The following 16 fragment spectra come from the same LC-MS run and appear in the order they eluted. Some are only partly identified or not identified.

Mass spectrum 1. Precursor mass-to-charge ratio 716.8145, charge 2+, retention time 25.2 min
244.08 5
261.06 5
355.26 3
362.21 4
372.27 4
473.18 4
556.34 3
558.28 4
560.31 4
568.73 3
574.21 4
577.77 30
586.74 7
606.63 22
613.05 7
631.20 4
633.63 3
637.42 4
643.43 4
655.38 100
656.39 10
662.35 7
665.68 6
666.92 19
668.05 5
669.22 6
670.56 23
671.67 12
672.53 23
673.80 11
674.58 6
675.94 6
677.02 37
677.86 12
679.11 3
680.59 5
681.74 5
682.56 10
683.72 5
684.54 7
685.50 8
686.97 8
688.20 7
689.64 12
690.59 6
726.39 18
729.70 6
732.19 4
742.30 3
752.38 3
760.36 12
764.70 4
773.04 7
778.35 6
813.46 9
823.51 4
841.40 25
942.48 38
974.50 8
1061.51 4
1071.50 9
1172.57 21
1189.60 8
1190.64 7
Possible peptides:
1) METETS[Formyl]APGEQPK | 0.90
Peak labels: 372.27 = y3, 558.28 = y5, 655.38 = y6, 726.39 = y7, 841.40 = y8, 942.48 = y9, 1071.50 = y10, 1172.57 = y11, 261.06 = b2, 362.21 = b3, 778.35 = b7, 1061.51 = b10, 1189.60 = b11, 355.26 = y3-NH3, 637.42 = y6-H2O, 823.51 = y8-H2O, 577.77 = y11-H2O++, 473.18 = b4-H2O, 574.21 = b5-H2O, 760.36 = b7-H2O, 656.39 = y6 13C, 1190.64 = b11 13C

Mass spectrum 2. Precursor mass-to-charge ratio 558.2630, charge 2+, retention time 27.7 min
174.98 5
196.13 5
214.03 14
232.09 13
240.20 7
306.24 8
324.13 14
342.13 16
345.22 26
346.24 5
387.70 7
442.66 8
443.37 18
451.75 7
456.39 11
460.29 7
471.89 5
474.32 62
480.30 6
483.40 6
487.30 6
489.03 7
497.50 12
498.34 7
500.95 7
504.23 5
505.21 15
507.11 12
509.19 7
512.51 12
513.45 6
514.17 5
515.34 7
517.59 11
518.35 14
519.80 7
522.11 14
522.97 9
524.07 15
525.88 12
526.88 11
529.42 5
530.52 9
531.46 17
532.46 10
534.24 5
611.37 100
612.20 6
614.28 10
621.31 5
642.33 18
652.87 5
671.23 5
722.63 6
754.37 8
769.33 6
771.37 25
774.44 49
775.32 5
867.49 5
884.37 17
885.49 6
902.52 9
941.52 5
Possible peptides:
1) [Formyl]-GQQYHEIGR | 0.90
Peak labels: 174.98 = y1, 232.09 = y2, 345.22 = y3, 474.32 = y4, 611.37 = y5, 306.24 = y5++, 774.44 = y6, 387.70 = y6++, 902.52 = y7, 451.75 = y7++, 214.03 = b2, 342.13 = b3, 505.21 = b4, 642.33 = b5, 771.37 = b6, 884.37 = b7, 941.52 = b8, 196.13 = b2-H2O, 324.13 = b3-H2O, 487.30 = b4-H2O, 754.37 = b6-NH3, 614.28 = a5, 612.20 = y5 13C, 775.32 = y6 13C

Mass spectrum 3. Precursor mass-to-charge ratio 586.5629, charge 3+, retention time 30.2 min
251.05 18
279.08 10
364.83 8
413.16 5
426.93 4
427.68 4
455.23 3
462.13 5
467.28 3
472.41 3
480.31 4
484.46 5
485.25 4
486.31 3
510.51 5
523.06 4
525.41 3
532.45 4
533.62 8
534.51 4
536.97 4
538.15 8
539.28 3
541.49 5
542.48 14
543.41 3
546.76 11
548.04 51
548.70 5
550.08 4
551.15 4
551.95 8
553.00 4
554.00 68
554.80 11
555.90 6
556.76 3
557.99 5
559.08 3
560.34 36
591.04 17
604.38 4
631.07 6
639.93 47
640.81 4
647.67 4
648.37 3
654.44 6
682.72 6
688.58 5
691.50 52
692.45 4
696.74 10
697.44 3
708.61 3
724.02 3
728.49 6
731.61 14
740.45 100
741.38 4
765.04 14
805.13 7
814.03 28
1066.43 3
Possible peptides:
1) MFSNPDNGS[Phospho]PAM[Oxidation]THR | 0.90
Peak labels: 413.16 = y3, 560.34 = y4, 728.49 = y6, 364.83 = y6++, 1066.43 = y9, 639.93 = y11++, 696.74 = y12++, 740.45 = y13++, 814.03 = y14++, 279.08 = b2, 480.31 = b4, 427.68 = y8-H3PO4++, 542.48 = y10-H3PO4++, 691.50 = y13-H3PO4++, 765.04 = y14-H3PO4++, 251.05 = a2, 731.61 = y13-H2O++ or y13-NH3++, 554.00 = p-H3PO4+++

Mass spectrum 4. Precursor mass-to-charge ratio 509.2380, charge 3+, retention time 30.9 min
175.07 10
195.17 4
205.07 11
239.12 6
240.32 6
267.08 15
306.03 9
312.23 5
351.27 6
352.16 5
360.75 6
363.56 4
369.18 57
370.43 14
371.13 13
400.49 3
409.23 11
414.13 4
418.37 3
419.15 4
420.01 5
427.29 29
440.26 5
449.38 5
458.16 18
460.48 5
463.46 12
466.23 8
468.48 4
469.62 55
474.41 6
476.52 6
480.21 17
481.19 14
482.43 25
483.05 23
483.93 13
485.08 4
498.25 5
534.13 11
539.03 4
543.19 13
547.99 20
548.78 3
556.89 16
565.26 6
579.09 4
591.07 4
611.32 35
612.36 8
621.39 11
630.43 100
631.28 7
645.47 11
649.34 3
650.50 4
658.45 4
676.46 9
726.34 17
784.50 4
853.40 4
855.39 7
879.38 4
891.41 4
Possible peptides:
1) [Formyl]-THFEKEDLEGHR | 0.75
2) T[Formyl]HFEKEDLEGHR | 0.10
Localization is not certain.
Peak labels for the leading candidate: 175.07 = y1, 312.23 = y2, 369.18 = y3, 498.25 = y4, 611.32 = y5, 726.34 = y6, 363.56 = y6++, 855.39 = y7, 556.89 = y9++, 630.43 = y10++, 267.08 = b2, 414.13 = b3, 543.19 = b4, 458.16 = b7++, 676.46 = b11++, 480.21 = y4-H2O, 547.99 = y9-H2O++, 621.39 = y10-H2O++, 239.12 = a2, 306.03 = b7+++ or y5++, 612.36 = y5 13C

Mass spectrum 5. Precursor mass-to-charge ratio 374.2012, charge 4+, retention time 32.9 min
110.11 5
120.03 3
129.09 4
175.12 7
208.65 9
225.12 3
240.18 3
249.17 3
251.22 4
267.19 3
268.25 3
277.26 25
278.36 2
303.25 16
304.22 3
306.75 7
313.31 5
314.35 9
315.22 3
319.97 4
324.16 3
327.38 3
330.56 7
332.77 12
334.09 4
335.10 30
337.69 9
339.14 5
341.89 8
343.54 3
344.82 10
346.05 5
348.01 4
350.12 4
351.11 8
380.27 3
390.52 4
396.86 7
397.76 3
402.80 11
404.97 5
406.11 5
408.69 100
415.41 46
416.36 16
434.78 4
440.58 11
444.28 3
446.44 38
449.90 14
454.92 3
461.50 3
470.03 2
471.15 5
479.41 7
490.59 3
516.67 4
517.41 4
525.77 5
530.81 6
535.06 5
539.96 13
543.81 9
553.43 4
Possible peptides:
1) [Formyl]-ELHEKFEHLKR | 0.80
Peak labels: 175.12 = y1, 303.25 = y2, 208.65 = y3++, 553.43 = y4, 415.41 = y6++, 543.81 = y8++, 408.69 = y9+++, 446.44 = y10+++, 539.96 = b8++, 277.26 = y4++ or y6+++, 110.11 = imm H, 120.03 = imm F

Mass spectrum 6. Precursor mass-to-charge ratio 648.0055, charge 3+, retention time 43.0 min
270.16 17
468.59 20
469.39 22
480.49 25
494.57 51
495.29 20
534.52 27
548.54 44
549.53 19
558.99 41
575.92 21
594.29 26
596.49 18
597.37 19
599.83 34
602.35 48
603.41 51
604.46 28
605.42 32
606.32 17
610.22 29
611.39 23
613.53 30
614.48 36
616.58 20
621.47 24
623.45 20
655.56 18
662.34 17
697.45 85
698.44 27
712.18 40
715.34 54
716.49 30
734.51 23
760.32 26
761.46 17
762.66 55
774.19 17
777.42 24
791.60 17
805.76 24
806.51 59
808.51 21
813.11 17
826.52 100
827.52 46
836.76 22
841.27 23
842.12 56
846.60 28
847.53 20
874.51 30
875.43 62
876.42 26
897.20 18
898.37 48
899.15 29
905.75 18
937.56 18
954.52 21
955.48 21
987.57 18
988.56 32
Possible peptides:
1) LRPQ[Deamidated]TYDLQESNVHLK | 0.80
2) LRPQTYDLQ[Deamidated]ESNVHLK | 0.05
Localization is not certain.
Peak labels for the leading candidate: 697.45 = y6, 826.52 = y7, 954.52 = y8, 534.52 = y9++, 270.16 = b2, 597.37 = b5, 875.43 = b7, 988.56 = b8, 558.99 = b9++, 623.45 = b10++, 842.12 = b14++, 898.37 = b15++, 808.51 = y7-H2O, 937.56 = y8-NH3, 614.48 = b10-H2O++, 698.44 = y6 13C, 827.52 = y7 13C, 876.42 = b7 13C

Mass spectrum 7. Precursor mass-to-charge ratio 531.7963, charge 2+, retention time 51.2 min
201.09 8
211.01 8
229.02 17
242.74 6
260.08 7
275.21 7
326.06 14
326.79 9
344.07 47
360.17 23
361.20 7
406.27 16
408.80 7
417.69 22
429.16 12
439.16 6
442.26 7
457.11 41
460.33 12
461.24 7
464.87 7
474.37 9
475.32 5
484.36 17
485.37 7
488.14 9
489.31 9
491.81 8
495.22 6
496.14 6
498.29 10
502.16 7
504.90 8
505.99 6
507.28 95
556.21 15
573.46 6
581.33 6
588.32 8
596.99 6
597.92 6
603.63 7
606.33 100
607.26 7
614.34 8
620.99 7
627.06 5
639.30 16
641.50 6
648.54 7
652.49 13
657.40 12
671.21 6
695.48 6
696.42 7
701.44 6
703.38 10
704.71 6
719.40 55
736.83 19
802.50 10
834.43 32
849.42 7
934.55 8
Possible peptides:
1) [Formyl]-SLDLVTMKK | 0.80
2) S[Formyl]LDLVTMKK | 0.05
Localization is not certain.
Peak labels for the leading candidate: 275.21 = y2, 406.27 = y3, 507.28 = y4, 606.33 = y5, 719.40 = y6, 360.17 = y6++, 834.43 = y7, 417.69 = y7++, 474.37 = y8++, 229.02 = b2, 344.07 = b3, 457.11 = b4, 556.21 = b5, 657.40 = b6, 489.31 = y4-H2O, 588.32 = y5-H2O, 701.44 = y6-H2O, 211.01 = b2-H2O, 326.06 = b3-H2O, 439.16 = b4-H2O, 639.30 = b6-H2O, 201.09 = a2, 429.16 = a4, 607.26 = y5 13C

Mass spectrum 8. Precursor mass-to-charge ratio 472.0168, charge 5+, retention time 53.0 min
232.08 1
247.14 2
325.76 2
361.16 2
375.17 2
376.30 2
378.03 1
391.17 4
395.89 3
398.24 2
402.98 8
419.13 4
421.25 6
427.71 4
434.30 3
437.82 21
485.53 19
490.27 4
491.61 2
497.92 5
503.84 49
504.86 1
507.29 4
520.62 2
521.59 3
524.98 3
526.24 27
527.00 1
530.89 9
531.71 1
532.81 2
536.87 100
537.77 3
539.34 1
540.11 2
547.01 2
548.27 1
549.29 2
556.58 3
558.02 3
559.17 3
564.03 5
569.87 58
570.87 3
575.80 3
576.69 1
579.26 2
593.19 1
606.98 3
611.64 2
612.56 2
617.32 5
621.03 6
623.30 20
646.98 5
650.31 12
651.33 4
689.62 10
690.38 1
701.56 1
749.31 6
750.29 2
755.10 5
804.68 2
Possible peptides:
1) GDVFT[Dehydrated]C[Carbamidomethyl]SVMHEALHNHYTQK | 0.50
2) GDVFTC[Carbamidomethyl]S[Dehydrated]VMHEALHNHYTQK | 0.30
3) GD[Dehydrated]VFTC[Carbamidomethyl]SVMHEALHNHYTQK | 0.10
Localization is not certain.
Peak labels for the leading candidate: 621.03 = y10++, 689.62 = y11++, 755.10 = y12++, 503.84 = y12+++, 536.87 = y13+++, 419.13 = b4, 749.31 = b7, 623.30 = b11++, 750.29 = b7 13C

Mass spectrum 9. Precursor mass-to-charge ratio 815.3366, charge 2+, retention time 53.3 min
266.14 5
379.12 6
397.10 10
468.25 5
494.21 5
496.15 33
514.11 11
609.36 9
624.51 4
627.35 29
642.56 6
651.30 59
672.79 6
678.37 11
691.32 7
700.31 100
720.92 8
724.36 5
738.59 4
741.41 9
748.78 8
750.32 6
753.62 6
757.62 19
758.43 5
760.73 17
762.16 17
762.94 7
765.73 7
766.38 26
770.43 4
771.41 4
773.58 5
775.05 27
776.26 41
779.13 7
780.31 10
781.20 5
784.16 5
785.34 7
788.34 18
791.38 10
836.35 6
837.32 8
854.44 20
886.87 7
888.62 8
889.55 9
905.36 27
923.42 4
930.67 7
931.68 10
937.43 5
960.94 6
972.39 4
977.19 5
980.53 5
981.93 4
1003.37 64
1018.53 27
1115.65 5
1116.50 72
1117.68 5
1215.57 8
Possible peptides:
1) DDPSVINIS[Phospho]DEMSK | 0.55
2) DDPSVINISDEMS[Phospho]K | 0.40
Localization is not certain.
Peak labels for the leading candidate: 494.21 = y4, 776.26 = y6, 889.55 = y7, 1003.37 = y8, 1116.50 = y9, 1215.57 = y10, 700.31 = y12++, 514.11 = b5, 627.35 = b6, 741.41 = b7, 854.44 = b8, 678.37 = y6-H3PO4, 791.38 = y7-H3PO4, 905.36 = y8-H3PO4, 1018.53 = y9-H3PO4, 397.10 = b4-H2O, 496.15 = b5-H2O, 724.36 = b7-NH3, 836.35 = b8-H2O, 923.42 = b9-H3PO4, 609.36 = b6-H2O or y5, 651.30 = y12-H3PO4++ or y11++, 766.38 = p-H3PO4++

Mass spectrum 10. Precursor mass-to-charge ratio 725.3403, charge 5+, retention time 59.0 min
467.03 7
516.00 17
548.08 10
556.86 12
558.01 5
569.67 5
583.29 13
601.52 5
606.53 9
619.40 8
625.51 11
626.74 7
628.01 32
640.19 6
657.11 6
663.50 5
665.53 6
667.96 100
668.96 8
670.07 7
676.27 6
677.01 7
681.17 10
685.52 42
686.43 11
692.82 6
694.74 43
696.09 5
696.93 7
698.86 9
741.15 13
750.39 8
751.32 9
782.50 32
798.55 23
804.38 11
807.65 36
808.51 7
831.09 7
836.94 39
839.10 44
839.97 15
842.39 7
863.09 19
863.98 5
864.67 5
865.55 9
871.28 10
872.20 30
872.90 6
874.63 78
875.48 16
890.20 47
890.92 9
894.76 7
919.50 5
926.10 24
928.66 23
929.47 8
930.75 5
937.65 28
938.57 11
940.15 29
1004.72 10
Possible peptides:
1) KLEDAEKEEEQSM[Oxidation]LAMEDEGTVQLPLEGHYR selected as M+2 | 0.85
Peak labels: 871.28 = y7, 556.86 = y9++, 606.53 = y10++, 685.52 = y12++, 872.20 = y15++, 937.65 = y16++, 625.51 = y16+++, 782.50 = b13++, 839.10 = b14++, 874.63 = b15++, 940.15 = b16++, 1004.72 = b17++, 865.55 = b15-H2O++, 807.65 = y21+++ or y14++

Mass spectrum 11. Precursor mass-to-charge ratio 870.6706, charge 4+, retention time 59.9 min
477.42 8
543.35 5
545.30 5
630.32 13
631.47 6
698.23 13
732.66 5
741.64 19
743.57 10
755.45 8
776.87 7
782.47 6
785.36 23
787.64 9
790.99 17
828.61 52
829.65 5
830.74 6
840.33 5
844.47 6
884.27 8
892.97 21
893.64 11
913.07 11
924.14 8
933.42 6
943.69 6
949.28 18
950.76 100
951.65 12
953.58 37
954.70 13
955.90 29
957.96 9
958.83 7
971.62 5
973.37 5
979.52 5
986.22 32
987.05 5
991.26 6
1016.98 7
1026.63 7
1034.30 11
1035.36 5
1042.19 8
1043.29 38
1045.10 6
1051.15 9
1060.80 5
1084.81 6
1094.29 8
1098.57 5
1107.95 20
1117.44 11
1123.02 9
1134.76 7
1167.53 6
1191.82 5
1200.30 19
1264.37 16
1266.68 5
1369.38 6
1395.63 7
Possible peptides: unidentified

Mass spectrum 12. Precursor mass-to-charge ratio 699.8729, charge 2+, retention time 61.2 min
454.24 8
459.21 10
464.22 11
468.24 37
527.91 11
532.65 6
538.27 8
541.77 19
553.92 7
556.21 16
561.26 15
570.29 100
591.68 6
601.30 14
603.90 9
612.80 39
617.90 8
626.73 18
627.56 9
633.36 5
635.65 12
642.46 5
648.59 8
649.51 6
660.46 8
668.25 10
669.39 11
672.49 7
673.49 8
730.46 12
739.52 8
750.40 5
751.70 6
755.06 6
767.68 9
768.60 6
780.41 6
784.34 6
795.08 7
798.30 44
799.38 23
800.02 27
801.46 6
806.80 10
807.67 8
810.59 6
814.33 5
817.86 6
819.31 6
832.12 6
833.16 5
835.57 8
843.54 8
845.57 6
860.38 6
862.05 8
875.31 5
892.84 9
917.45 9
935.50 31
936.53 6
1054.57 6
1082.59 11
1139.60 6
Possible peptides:
1) [Formyl]-IREEIEHFGIK | 0.70
Peak labels: 464.22 = y4, 601.30 = y5, 730.46 = y6, 843.54 = y7, 556.21 = b4, 669.39 = b5, 798.30 = b6, 935.50 = b7, 468.24 = b7++, 1082.59 = b8, 1139.60 = b9, 570.29 = b9++, 538.27 = b4-H2O, 780.41 = b6-H2O, 917.45 = b7-H2O, 1054.57 = a8, 799.38 = b6 13C, 936.53 = b7 13C

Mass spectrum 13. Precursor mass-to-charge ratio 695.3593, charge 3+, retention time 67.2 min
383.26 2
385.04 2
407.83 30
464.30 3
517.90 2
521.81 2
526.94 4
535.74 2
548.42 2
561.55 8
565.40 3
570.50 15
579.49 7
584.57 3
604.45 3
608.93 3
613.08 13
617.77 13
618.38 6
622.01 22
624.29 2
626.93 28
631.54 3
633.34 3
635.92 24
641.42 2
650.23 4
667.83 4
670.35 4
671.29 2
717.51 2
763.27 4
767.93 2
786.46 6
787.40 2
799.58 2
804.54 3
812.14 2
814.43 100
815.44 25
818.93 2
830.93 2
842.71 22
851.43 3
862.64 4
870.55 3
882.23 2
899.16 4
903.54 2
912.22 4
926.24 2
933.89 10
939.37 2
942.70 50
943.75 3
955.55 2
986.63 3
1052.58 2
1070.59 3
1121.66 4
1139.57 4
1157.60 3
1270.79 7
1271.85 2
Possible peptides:
1) SLSLGGHVGFDSLPDQLVS[Formyl]K | 0.85
Peak labels: 814.43 = y7, 407.83 = y7++, 565.40 = y10++, 842.71 = y16++, 899.16 = y17++, 942.70 = y18++, 955.55 = b10, 1070.59 = b11, 535.74 = b11++, 1157.60 = b12, 579.49 = b12++, 1270.79 = b13, 635.92 = b13++, 862.64 = b17++, 912.22 = b18++, 383.26 = b4-H2O, 1139.57 = b12-H2O, 570.50 = b12-H2O++, 626.93 = b13-H2O++, 933.89 = y18-H2O++ or y18-NH3++, 815.44 = y7 13C, 1271.85 = b13 13C

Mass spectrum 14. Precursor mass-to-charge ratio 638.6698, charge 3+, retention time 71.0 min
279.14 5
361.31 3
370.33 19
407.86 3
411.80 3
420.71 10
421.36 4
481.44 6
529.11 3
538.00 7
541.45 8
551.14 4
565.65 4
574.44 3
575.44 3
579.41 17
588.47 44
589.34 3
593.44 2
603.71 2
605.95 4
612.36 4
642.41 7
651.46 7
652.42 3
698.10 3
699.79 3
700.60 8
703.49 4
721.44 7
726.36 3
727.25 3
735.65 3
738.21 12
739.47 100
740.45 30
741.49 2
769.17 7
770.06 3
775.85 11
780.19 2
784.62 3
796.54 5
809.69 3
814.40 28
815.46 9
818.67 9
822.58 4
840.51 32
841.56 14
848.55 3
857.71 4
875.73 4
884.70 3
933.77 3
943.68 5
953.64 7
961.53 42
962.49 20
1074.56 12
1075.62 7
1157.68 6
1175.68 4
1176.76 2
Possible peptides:
1) [Formyl]-IHVC[Carbamidomethyl]LYFITPTGHSLK | 0.90
Peak labels: 541.45 = y5, 642.41 = y6, 739.47 = y7, 370.33 = y7++, 840.51 = y8, 420.71 = y8++, 953.64 = y9, 818.67 = y14++, 279.14 = b2, 651.46 = b5, 814.40 = b6, 961.53 = b7, 1074.56 = b8, 538.00 = b8++, 1175.68 = b9, 588.47 = b9++, 784.62 = b13++, 884.70 = b15++, 721.44 = y7-H2O, 1157.68 = b9-H2O, 579.41 = b9-H2O++, 775.85 = b13-H2O++ or b13-NH3++, 652.42 = b5 13C, 740.45 = y7 13C, 815.46 = b6 13C, 841.56 = y8 13C, 962.49 = b7 13C, 1075.62 = b8 13C, 1176.76 = b9 13C

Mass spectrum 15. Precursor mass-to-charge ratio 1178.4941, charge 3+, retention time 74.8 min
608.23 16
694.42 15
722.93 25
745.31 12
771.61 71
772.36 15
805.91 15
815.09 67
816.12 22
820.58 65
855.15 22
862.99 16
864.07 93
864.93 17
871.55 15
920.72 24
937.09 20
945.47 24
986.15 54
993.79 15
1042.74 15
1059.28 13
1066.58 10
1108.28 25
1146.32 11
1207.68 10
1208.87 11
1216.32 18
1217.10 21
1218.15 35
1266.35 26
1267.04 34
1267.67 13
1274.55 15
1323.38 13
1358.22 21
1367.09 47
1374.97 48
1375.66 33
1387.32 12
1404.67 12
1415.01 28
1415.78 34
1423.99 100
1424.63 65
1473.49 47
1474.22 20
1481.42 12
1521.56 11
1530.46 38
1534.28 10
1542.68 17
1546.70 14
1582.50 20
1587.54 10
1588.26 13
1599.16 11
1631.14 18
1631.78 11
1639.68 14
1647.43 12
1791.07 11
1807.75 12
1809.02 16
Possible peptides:
1) SSVSDLVNSLTSEMLMLSPGS[Phospho]EEDEAHEGC[Carbamidomethyl]SR | 0.85
2) SSVSDLVNSLTSEMLMLS[Phospho]PGSEEDEAHEGC[Carbamidomethyl]SR | 0.05
Localization is not certain.
Peak labels for the leading candidate: 608.23 = y5, 745.31 = y6, 945.47 = y8, 1542.68 = y13, 1639.68 = y14, 820.58 = y14++, 864.07 = y15++, 920.72 = y16++, 986.15 = y17++, 1042.74 = y18++, 1216.32 = y21++, 1266.35 = y22++, 1323.38 = y23++, 1423.99 = y25++, 1473.49 = y26++, 1807.75 = b17, 694.42 = y12-H3PO4++, 722.93 = y13-H3PO4++, 815.09 = y15-H3PO4++, 937.09 = y17-H3PO4++, 1374.97 = y25-H3PO4++, 1546.70 = b15-NH3, 771.61 = y14-H3PO4++ or y13++, 871.55 = y16-H3PO4++ or b9-H2O, 1108.28 = y19++ or b21++, 1587.54 = y28++ or b30-H3PO4++

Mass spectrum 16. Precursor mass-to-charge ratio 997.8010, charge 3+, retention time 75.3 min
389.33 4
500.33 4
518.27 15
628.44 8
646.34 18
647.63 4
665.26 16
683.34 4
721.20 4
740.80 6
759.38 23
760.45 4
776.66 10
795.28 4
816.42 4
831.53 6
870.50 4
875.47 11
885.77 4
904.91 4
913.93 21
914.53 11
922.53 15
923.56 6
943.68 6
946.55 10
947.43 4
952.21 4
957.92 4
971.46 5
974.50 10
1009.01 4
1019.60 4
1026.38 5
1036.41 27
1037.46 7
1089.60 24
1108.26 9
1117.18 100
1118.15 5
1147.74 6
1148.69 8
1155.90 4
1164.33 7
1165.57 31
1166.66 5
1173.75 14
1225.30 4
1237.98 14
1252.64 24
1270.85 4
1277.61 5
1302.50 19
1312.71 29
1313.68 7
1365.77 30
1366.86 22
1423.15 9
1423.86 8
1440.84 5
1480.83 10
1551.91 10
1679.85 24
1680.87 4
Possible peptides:
1) [Formyl]-DDSYRPIVDYIDAQFENYLQEELK | 0.50
2) DDS[Formyl]YRPIVDYIDAQFENYLQEELK | 0.25
Localization is not certain.
Peak labels for the leading candidate: 389.33 = y3, 518.27 = y4, 646.34 = y5, 759.38 = y6, 922.53 = y7, 1036.41 = y8, 1165.57 = y9, 1312.71 = y10, 1440.84 = y11, 721.20 = y11++, 870.50 = y14++, 952.21 = y15++, 1164.33 = y19++, 665.26 = b5, 875.47 = b7, 974.50 = b8, 1089.60 = b9, 1252.64 = b10, 1365.77 = b11, 683.34 = b11++, 1480.83 = b12, 740.80 = b12++, 1551.91 = b13, 776.66 = b13++, 1679.85 = b14, 913.93 = b15++, 1117.18 = b18++, 1173.75 = b19++, 1237.98 = b20++, 1302.50 = b21++, 1423.15 = b23++, 500.33 = y4-H2O, 628.44 = y5-H2O, 1019.60 = y8-NH3, 1147.74 = y9-H2O, 1148.69 = y9-NH3, 831.53 = b14-H2O++, 1108.26 = b18-H2O++, 946.55 = a8, 760.45 = y6 13C, 923.56 = y7 13C, 1037.46 = y8 13C, 1166.66 = y9 13C, 1313.68 = y10 13C, 1680.87 = b14 13C

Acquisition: Species listed for the study: Mus musculus and Rattus norvegicus. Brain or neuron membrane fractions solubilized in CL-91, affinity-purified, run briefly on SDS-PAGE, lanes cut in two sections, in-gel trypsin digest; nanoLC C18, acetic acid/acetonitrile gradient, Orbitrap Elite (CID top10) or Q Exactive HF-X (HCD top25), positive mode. Sample conditions: material: brain membrane fraction; treatment: affinity purification with anti-TAFA2; method: Orbitrap Elite, CID top10. Digestion: trypsin. The technique used to fragment the peptides was CID. Fragment masses are of low resolution, good to about 0.5 m/z.